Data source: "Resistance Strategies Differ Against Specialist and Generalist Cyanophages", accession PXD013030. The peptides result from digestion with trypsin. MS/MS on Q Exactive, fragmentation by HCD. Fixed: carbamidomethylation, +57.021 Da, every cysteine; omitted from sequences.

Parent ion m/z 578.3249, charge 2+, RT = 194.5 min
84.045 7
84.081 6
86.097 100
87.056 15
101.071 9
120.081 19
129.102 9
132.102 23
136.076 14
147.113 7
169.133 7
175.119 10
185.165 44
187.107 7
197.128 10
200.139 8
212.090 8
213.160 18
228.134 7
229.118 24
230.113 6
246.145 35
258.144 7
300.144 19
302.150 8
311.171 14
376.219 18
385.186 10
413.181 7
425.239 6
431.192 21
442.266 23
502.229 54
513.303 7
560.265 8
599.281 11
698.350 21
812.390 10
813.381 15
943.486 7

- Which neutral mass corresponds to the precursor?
  That works out to 1154.635 Da: (m/z − 1.00728) × 2.

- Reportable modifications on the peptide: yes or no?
  None.

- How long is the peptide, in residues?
  11 residues long.

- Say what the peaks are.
  132.102 (y1); 246.145 (y2); 442.266 (y4); 513.303 (y5); 943.486 (y9); 213.160 (b2); 228.134 (y2-H2O); 229.118 (y2-NH3); 425.239 (y4-NH3); 185.165 (a2); 169.133 (internal VP-CO); 197.128 (internal VP); 302.150 (internal PGF); 311.171 (internal PVN); 431.192 (internal PGFE); 502.229 (internal PGFEA); 599.281 (internal PGFEAP); 84.045 (immonium E-H2O); 86.097 (immonium L/I); 87.056 (immonium N); 120.081 (immonium F)

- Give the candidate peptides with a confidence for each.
  LVPGFEAPVNL
Match confidence: confident